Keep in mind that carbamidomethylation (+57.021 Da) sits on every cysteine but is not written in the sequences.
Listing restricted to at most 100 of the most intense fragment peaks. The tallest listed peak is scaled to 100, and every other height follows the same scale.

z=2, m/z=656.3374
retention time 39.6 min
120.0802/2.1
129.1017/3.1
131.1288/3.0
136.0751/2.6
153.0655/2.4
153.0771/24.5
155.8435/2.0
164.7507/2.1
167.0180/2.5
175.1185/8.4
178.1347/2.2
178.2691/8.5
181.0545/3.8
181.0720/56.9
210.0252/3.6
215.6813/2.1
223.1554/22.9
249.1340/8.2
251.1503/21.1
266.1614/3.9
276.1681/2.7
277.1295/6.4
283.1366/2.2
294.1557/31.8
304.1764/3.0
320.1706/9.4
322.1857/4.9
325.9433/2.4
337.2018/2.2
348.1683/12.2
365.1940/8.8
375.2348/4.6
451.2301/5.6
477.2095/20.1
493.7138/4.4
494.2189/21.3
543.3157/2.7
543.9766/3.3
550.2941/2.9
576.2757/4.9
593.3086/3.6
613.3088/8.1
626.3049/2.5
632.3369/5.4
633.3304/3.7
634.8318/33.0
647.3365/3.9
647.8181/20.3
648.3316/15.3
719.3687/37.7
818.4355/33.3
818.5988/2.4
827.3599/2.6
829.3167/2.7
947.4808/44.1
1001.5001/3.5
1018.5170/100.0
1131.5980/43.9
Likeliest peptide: [+43.0058]-HIAEVSQEVTR
Reliability: 90%
Mods: carbamylation on the N-terminus
Formula: C54H90N18O20
Explained intensity: 62%
Source protein: Syntaxin-binding protein 1 (Stxbp1, O08599)
Residues: 295-305
Organism: Mus musculus
Fragment matches:
153.0771	a_1
175.1185	y_1
181.0720	b_1
266.1614	a_2
276.1681	y_2
294.1557	b_2
337.2018	a_3
365.1940	b_3
375.2348	y_3
593.3086	b_5
632.3369	y_5
647.3365	precursor-H2O++
647.8181	precursor-NH3++
719.3687	y_6
818.4355	y_7
947.4808	y_8
1001.5001	y_9-NH3
1018.5170	y_9
1131.5980	y_10

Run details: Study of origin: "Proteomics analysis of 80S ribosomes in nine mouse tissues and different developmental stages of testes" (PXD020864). The sample comes from Mus musculus. Conditions of this sample: material: brain; time: adult; extract: 80S ribosome (monosome) proteins. The proteins had been digested by trypsin. For these measurements the instrument was Orbitrap Fusion Lumos and fragmentation was done by HCD.